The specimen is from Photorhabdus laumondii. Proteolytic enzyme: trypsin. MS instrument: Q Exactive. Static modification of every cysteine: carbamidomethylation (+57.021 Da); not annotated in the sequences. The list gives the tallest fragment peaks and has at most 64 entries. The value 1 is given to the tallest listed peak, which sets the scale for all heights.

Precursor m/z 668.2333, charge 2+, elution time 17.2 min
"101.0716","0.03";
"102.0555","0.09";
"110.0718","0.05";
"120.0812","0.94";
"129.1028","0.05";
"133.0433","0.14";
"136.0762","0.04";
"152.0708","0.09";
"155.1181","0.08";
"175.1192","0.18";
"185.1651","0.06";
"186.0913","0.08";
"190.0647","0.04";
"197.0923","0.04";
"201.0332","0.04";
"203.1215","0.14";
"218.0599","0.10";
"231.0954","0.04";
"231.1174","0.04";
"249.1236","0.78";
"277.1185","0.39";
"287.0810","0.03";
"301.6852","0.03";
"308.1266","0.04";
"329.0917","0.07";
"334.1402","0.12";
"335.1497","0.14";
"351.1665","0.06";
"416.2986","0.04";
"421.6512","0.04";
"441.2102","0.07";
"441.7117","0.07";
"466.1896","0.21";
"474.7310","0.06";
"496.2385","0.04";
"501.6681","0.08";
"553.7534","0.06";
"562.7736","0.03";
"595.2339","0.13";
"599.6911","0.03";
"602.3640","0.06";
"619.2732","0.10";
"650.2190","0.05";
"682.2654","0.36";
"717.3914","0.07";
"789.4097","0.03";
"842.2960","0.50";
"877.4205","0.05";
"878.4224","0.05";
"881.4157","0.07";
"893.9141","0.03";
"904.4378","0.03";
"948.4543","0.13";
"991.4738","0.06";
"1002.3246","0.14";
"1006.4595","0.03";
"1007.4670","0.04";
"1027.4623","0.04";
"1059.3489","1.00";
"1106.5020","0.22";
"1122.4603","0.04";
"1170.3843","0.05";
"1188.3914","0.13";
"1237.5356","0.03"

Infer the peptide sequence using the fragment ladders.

The uncharged mass of the precursor at m/z 668.2333 (2+) is 1334.452 Da.

From a start of water plus a proton (19.018), the y ions read from the C-terminal end:
y1 175.1192: +156.1014 = R
y2 335.1497: +160.0305 = C(+57.02)
y3 466.1896: +131.0399 = M
y4 595.2339: +129.0443 = E
y5 682.2654: +87.0315 = S
y6 842.2960: +160.0306 = C(+57.02)
y7 1002.3246: +160.0286 = C(+57.02)
y8 1059.3489: +57.0243 = G
y9 1188.3914: +129.0425 = E
MH+ minus the last y ion: 147.07 = F

Reading from the N-terminal end, the b series starts at a proton (1.007):
b2 277.1185: +276.1112 = a gap (could be E + F, in either order)
b3 334.1402: +57.0217 = G

The matched sequence, FEGCCSEMCR, has a theoretical mass of 1334.451 Da.

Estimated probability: 0.99
Peak labels: imm(E) = 102.06 | imm(F) = 120.08 | imm(C(cam)) = 133.04 | y1 = 175.12 | int. GC-CO = 190.06 | int. GC = 218.06 | a2 = 249.12 | b2 = 277.12 | b3 = 334.14 | y2 = 335.15 | y6^2+ = 421.65 | y3 = 466.19 | y7^2+ = 501.67 | y4 = 595.23 | y5 = 682.27 | y6 = 842.30 | y7 = 1002.32 | y8 = 1059.35 | y9-H2O = 1170.38 | y9 = 1188.39